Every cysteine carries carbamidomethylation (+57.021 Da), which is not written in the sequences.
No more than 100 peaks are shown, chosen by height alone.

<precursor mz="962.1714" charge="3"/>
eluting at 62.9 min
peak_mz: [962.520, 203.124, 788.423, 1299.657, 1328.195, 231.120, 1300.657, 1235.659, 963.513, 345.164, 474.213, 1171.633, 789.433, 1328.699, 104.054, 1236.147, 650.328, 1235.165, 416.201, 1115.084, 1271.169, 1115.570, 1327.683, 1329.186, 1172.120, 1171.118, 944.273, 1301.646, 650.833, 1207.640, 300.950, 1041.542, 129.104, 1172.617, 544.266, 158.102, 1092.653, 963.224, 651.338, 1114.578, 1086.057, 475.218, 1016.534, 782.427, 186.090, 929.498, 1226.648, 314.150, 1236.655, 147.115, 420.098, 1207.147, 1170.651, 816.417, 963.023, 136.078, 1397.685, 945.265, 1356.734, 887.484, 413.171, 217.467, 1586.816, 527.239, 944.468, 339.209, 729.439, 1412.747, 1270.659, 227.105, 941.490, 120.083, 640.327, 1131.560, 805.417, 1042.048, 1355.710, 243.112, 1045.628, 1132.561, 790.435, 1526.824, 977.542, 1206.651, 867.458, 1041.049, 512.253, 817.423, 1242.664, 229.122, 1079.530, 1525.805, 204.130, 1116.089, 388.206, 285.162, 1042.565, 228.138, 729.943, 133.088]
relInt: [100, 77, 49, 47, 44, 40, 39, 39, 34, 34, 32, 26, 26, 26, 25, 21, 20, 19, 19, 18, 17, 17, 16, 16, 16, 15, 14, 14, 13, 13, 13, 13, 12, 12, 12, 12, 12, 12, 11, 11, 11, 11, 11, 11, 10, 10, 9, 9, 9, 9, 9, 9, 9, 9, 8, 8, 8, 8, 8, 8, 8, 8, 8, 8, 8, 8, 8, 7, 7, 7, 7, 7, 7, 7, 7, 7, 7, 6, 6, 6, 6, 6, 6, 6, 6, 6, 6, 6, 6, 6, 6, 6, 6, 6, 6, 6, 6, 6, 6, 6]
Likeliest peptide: MVNAGALFAEFHALLPADEVPEKTEGK (99%)
Formula: C130H202N32O40S | Theoretical neutral mass: 2883.4477 Da | Share of listed intensity explained: 58% | Taxon: Brochothrix thermosphacta
Matched peaks: 104.054 = immonium M | 120.083 = immonium F | 129.104 = y1-H2O | 147.115 = y1 | 186.090 = internal NA | 203.124 = a2 | 204.130 = a2 M+1 | 227.105 = internal PE | 229.122 = internal EV | 231.120 = b2 | 243.112 = internal NAG | 314.150 = internal NAGA | 345.164 = b3 | 388.206 = a4 | 413.171 = internal PADE | 416.201 = b4 | 527.239 = b6-NH3 | 544.266 = b6 | 640.327 = b7-NH3 | 650.328 = y12++ | 650.833 = y12++ M+1 | 651.338 = y12++ M+2 | 788.423 = y7 | 789.433 = y7 M+1 | 790.435 = y7 M+2 | 867.458 = y16++ | 887.484 = y8 | 1016.534 = y9 | 1041.049 = y19++ | 1041.542 = y19++ M+1 | 1042.048 = y19++ M+2 | 1114.578 = y20++ | 1115.084 = y20++ M+1 | 1131.560 = y10 | 1132.561 = y10 M+1 | 1171.118 = y21++ | 1206.651 = y22++ | 1207.147 = y22++ M+1 | 1207.640 = y22++ M+2 | 1226.648 = y23-NH3++ | 1235.165 = y23++ | 1235.659 = y23++ M+1 | 1270.659 = y24++ | 1271.169 = y24++ M+1 | 1299.657 = y12 | 1300.657 = y12 M+1 | 1327.683 = y25++ | 1328.195 = y25++ M+1 | 1328.699 = y25++ M+2 | 1412.747 = y13 | 1525.805 = y14

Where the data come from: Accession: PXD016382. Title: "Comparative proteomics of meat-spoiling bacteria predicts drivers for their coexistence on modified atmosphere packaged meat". Digestion enzyme: trypsin. MS instrument: Q Exactive HF-X | fragmentation: HCD.